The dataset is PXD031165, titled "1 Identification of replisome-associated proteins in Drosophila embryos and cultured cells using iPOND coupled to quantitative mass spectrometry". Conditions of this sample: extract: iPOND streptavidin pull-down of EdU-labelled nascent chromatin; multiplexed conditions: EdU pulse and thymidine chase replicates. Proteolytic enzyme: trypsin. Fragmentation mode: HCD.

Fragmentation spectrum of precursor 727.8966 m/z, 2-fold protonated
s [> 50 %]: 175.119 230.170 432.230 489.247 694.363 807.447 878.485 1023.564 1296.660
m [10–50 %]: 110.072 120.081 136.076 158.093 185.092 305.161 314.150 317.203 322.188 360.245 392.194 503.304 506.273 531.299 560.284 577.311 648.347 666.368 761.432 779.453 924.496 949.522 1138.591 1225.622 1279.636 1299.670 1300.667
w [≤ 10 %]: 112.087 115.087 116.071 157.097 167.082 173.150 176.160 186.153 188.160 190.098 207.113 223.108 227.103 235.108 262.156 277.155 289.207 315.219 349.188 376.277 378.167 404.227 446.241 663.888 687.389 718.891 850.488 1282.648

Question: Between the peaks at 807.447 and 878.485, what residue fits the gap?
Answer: That is a gap of 71.038, so it matches alanine (A) (residue mass 71.037).

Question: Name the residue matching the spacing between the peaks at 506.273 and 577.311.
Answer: The difference is 71.038, which corresponds to alanine (A), residue mass 71.037.

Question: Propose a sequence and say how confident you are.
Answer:
1. [+229.1629]-SDVYLAAPSFR [99%]

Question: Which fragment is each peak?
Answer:
m/z 112.09: R-NH3 immonium
m/z 120.08: F immonium
m/z 136.08: Y immonium
m/z 157.10: internal PS-CO
m/z 158.09: y1-NH3
m/z 167.08: internal PS-H2O
m/z 175.12: y1
m/z 185.09: internal PS
m/z 207.11: internal SF-CO
m/z 230.17: intact tag
m/z 235.11: internal SF
m/z 277.16: internal YL
m/z 289.21: a1
m/z 305.16: y2-NH3
m/z 317.20: b1
m/z 322.19: y2
m/z 378.17: internal DVY
m/z 392.19: y3-NH3
m/z 432.23: b2
m/z 489.25: y4-NH3
m/z 503.30: a3
m/z 506.27: y4
m/z 531.30: b3
m/z 560.28: y5-NH3
m/z 577.31: y5
m/z 648.35: y6
m/z 666.37: a4
m/z 694.36: b4
m/z 718.89: precursor-H2O^2+
m/z 761.43: y7
m/z 779.45: a5
m/z 807.45: b5
m/z 850.49: a6
m/z 878.49: b6
m/z 924.50: y8
m/z 949.52: b7
m/z 1023.56: y9
m/z 1138.59: y10